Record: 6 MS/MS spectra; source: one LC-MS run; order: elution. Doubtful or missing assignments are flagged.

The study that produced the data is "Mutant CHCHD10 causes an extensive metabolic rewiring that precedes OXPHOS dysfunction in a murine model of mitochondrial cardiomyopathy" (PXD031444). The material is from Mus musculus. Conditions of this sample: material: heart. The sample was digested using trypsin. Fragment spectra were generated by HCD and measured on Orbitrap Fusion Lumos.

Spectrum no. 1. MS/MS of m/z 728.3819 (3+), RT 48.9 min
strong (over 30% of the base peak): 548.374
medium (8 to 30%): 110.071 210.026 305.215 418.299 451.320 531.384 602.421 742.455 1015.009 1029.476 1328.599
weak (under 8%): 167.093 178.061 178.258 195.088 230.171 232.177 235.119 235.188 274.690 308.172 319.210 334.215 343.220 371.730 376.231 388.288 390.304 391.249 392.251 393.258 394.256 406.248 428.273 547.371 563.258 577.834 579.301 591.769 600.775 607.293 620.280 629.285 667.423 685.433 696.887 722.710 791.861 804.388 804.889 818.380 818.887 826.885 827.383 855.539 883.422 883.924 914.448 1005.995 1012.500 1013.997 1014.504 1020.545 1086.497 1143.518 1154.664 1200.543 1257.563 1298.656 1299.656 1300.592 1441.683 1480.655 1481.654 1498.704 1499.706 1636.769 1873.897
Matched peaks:
m/z 451.320: y1
m/z 548.374: y2
m/z 274.690: y2++
m/z 685.433: y3
m/z 343.220: y3++
m/z 1498.704: b11
m/z 667.423: y3-H2O
m/z 391.249: y4-NH3++
m/z 722.710: precursor-NH3+++
m/z 235.119: internal HP
m/z 110.071: imm H
m/z 305.215: cleaved tag
m/z 1499.706: b11 M+1
Candidate: (tmtpro)-M(ox)ATDMSQ(deam)GELIHPK(tmtpro) - 25% / (tmtpro)-MATDM(ox)SQ(deam)GELIHPK(tmtpro) - 5% / another sequence or form - 70%
Measured neutral mass: 2182.124 Da

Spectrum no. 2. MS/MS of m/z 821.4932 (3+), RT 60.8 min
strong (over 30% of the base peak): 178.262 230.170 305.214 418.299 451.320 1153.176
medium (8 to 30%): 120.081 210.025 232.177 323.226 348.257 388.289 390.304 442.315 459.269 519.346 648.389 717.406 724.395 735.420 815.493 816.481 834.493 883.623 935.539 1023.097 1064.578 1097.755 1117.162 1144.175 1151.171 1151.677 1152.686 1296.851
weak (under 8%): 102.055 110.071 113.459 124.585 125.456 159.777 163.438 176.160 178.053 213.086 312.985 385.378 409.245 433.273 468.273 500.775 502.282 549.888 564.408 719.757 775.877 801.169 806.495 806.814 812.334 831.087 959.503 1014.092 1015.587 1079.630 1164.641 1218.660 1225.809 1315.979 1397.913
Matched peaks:
m/z 451.320: y1
m/z 883.623: y2
m/z 442.315: y2++
m/z 1097.755: y4
m/z 1225.809: y5
m/z 1296.851: y6
m/z 418.299: b1
m/z 519.346: b2
m/z 648.389: b3
m/z 735.420: b4
m/z 834.493: b5
m/z 935.539: b6
m/z 1064.578: b7
m/z 717.406: b4-H2O
m/z 816.481: b5-H2O
m/z 1218.660: b9-H2O
m/z 390.304: a1
m/z 806.495: a5
m/z 815.493: precursor-NH3+++
m/z 102.055: imm E
m/z 305.214: cleaved tag
Candidate: (tmtpro)-ITESVTETAQTIK(tmtpro)K(tmtpro) isolated at M+1 - 99%
Modifications: a TMTpro tag on the N-terminus, a TMTpro tag on K13 and a TMTpro tag on K14; Chemical formula: C90[13C]21H192N20[15N]6O34; Calculated monoisotopic mass: 2460.4621 Da; Protein: Synapse-associated protein 1 (Syap1, Q9D5V6); Position in protein: 86-99; Species: Mus musculus; Measured neutral mass: 2461.458 Da (M+1 peak); Order not shown by the fragments: T11-I12

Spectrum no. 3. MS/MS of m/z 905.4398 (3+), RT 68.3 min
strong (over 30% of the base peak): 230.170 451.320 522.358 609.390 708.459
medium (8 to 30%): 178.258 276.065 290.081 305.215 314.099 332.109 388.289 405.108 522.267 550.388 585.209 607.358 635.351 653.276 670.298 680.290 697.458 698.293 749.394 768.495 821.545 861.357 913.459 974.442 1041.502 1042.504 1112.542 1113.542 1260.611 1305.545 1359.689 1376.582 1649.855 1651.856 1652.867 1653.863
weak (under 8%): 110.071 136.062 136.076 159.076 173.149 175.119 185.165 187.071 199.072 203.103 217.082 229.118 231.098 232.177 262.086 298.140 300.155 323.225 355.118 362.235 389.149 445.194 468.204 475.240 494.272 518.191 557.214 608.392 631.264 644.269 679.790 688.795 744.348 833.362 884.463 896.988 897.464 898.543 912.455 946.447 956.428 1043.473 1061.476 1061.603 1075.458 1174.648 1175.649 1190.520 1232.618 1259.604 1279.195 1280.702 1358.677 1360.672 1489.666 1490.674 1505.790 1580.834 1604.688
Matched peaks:
m/z 451.320: y1
m/z 522.358: y2
m/z 609.390: y3
m/z 708.459: y4
m/z 821.545: y5
m/z 231.098: b2
m/z 585.209: b5
m/z 698.293: b6
m/z 861.357: b7
m/z 974.442: b8
m/z 1061.476: b9
m/z 1190.520: b10
m/z 1305.545: b11
m/z 653.276: b11++
m/z 1376.582: b12
m/z 688.795: b12++
m/z 1489.666: b13
m/z 1604.688: b14
m/z 680.290: b6-H2O
m/z 956.428: b8-H2O
m/z 1043.473: b9-H2O
m/z 644.269: b11-H2O++
m/z 679.790: b12-H2O++
m/z 203.103: a2
m/z 557.214: a5
m/z 670.298: a6
m/z 833.362: a7
m/z 946.447: a8
m/z 159.076: internal SA
m/z 187.071: internal EG
m/z 199.072: internal SE-H2O
m/z 217.082: internal SE
m/z 229.118: internal LD
m/z 262.086: internal C(cam)E-CO
m/z 276.065: internal DC(cam)
m/z 290.081: internal C(cam)E
m/z 300.155: internal DAL
m/z 314.099: internal SED-H2O
m/z 332.109: internal SED
m/z 355.118: internal GC(cam)H
m/z 389.149: internal LDC(cam)
m/z 405.108: internal DC(cam)E
m/z 445.194: internal LSED
m/z 468.204: internal GC(cam)HL
m/z 518.191: internal LDC(cam)E
m/z 110.071: imm H
m/z 136.076: imm Y
m/z 305.215: cleaved tag
m/z 1490.674: b13 M+1
Candidate: TEGC(cam)HLYLSEDALDC(cam)EIVSAK(tmtpro) - 99%
Modifications: carbamidomethylation on C4, carbamidomethylation on C15 and a TMTpro tag on K21; Chemical formula: C109[13C]7H185N27[15N]2O41S2; Calculated monoisotopic mass: 2713.2900 Da; Protein: Adenylyl cyclase-associated protein 2 (Cap2, Q9CYT6); Position in protein: 415-435; Species: Mus musculus; Measured neutral mass: 2713.298 Da; Order not shown by the fragments: T1-E2, G3-H5, C15-E16

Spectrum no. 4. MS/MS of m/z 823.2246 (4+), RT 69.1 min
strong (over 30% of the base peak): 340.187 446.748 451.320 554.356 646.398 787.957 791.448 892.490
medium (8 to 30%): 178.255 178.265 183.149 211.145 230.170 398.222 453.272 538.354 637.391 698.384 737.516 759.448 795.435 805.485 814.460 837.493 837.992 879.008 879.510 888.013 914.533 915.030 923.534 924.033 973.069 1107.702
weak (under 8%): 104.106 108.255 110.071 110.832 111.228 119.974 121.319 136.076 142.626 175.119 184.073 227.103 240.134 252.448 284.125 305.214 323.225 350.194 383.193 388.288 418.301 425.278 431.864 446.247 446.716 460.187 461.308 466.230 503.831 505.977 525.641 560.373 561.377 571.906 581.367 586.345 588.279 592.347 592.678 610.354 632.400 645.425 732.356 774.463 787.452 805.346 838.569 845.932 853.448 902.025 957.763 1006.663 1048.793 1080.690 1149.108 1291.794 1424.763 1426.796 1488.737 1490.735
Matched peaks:
m/z 451.320: y1
m/z 538.354: y2
m/z 698.384: y3
m/z 795.435: y4
m/z 398.222: y4++
m/z 892.490: y5
m/z 446.748: y5++
m/z 737.516: b1
m/z 838.569: b2
m/z 1006.663: b4
m/z 503.831: b4++
m/z 1107.702: b5
m/z 554.356: b5++
m/z 1291.794: b7
m/z 646.398: b7++
m/z 759.448: b9++
m/z 787.957: b10++
m/z 837.493: b11++
m/z 888.013: b12++
m/z 923.534: b13++
m/z 973.069: b14++
m/z 1426.796: y10-NH3
m/z 637.391: b7-H2O++
m/z 879.008: b12-H2O++
m/z 879.510: b12-NH3++
m/z 914.533: b13-H2O++
m/z 183.149: internal PL-CO
m/z 211.145: internal PL
m/z 227.103: internal PE
m/z 284.125: internal PEG
m/z 340.187: internal PLE
m/z 383.193: internal TPSP
m/z 453.272: internal PLEI
m/z 305.214: cleaved tag
m/z 837.992: b11++ M+1
m/z 915.030: b13-H2O++ M+1
m/z 924.033: b13++ M+1
Candidate: (tmtpro)-K(tmtpro)TPATPSPEGVTAVPLEIPPC(cam)SK(tmtpro) isolated at M+1 - 99%
Modifications: a TMTpro tag on the N-terminus, a TMTpro tag on K1, carbamidomethylation on C21 and a TMTpro tag on K23; Chemical formula: C129[13C]21H249N29[15N]6O43S; Calculated monoisotopic mass: 3287.8621 Da; Protein: Nascent polypeptide-associated complex subunit alpha, muscle-specific form (Naca, P70670); Position in protein: 991-1013; Species: Mus musculus; Measured neutral mass: 3288.869 Da (M+1 peak); Order not shown by the fragments: P3-A4, P6-S7, P8-E9, P15-I18

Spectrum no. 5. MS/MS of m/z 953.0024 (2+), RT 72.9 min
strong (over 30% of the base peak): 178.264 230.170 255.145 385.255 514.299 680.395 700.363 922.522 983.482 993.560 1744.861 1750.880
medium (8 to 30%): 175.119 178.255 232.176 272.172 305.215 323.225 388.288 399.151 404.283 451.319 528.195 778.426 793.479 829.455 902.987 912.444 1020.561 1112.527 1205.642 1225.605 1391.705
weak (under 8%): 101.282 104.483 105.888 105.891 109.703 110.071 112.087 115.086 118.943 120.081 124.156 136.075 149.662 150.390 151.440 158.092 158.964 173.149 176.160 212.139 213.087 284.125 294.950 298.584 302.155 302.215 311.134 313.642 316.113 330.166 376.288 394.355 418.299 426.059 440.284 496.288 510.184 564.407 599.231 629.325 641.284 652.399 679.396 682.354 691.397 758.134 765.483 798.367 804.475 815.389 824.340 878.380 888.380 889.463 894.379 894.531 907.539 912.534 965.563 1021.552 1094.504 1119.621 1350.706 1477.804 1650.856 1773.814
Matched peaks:
m/z 175.119: y1
m/z 272.172: y2
m/z 385.255: y3
m/z 514.299: y4
m/z 629.325: y5
m/z 700.363: y6
m/z 815.389: y7
m/z 912.444: y8
m/z 983.482: y9
m/z 1112.527: y10
m/z 1225.605: y11
m/z 680.395: b2
m/z 793.479: b3
m/z 922.522: b4
m/z 993.560: b5
m/z 1205.642: b7
m/z 1391.705: b9
m/z 158.092: y1-NH3
m/z 255.145: y2-NH3
m/z 496.288: y4-H2O
m/z 682.354: y6-H2O
m/z 798.367: y7-NH3
m/z 1094.504: y10-H2O
m/z 652.399: a2
m/z 765.483: a3
m/z 894.531: a4
m/z 965.563: a5
m/z 213.087: internal PD
m/z 284.125: internal APD
m/z 316.113: internal ADE
m/z 399.151: internal PDAD
m/z 528.195: internal PDADE
m/z 112.087: imm R-NH3
m/z 120.081: imm F
m/z 305.215: cleaved tag
Candidate: (tmtpro)-FK(succ)LEAPDADELPR - 90%
Modifications: a TMTpro tag on the N-terminus and succinylation on K2; Chemical formula: C79[13C]7H134N18[15N]2O28; Calculated monoisotopic mass: 1903.9852 Da; Protein: Aconitate hydratase, mitochondrial (Aco2, Q99KI0); Position in protein: 522-534; Species: Mus musculus; Measured neutral mass: 1903.990 Da; Order not shown by the fragments: F1-K2

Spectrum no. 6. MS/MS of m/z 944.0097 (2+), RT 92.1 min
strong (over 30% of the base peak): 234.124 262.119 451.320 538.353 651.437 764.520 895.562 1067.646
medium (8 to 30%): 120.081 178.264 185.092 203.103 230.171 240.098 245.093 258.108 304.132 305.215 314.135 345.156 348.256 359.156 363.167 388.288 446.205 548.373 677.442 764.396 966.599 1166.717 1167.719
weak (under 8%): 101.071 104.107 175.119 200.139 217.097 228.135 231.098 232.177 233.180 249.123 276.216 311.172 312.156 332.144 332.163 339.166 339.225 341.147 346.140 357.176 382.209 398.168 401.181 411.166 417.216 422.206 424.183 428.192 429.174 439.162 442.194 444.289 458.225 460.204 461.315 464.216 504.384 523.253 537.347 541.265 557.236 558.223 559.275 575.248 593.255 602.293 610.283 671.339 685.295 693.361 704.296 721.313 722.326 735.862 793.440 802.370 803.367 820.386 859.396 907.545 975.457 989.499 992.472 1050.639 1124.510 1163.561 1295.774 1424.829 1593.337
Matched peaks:
m/z 451.320: y1
m/z 538.353: y2
m/z 651.437: y3
m/z 764.520: y4
m/z 895.562: y5
m/z 966.599: y6
m/z 1067.646: y7
m/z 1166.717: y8
m/z 262.119: b2
m/z 363.167: b3
m/z 464.216: b4
m/z 593.255: b5
m/z 721.313: b6
m/z 820.386: b7
m/z 992.472: b9
m/z 245.093: b2-NH3
m/z 345.156: b3-H2O
m/z 346.140: b3-NH3
m/z 446.205: b4-H2O
m/z 575.248: b5-H2O
m/z 704.296: b6-NH3
m/z 802.370: b7-H2O
m/z 234.124: a2
m/z 185.092: internal TT-H2O
m/z 200.139: internal QV-CO
m/z 203.103: internal TT
m/z 228.135: internal QV
m/z 231.098: internal TE
m/z 240.098: internal EQ-H2O
m/z 249.123: internal FT
m/z 258.108: internal EQ
m/z 304.132: internal TAM
m/z 314.135: internal TTE-H2O
m/z 332.144: internal TTE
m/z 339.166: internal EQV-H2O
m/z 341.147: internal TEQ-H2O
m/z 357.176: internal EQV
m/z 359.156: internal TEQ
m/z 417.216: internal TAML
m/z 458.225: internal TEQV
m/z 460.204: internal TTEQ
m/z 101.071: imm Q
m/z 120.081: imm F
m/z 305.215: cleaved tag
m/z 1167.719: y8 M+1
Candidate: NFTTEQVTAMLLSK(tmtpro) - 90%
Modifications: a TMTpro tag on K14; Chemical formula: C77[13C]7H140N18[15N]2O26S; Calculated monoisotopic mass: 1886.0144 Da; Protein: Heat shock 70 kDa protein 4 (Hspa4, Q61316); Position in protein: 111-124; Species: Mus musculus; Measured neutral mass: 1886.005 Da; Order not shown by the fragments: N1-F2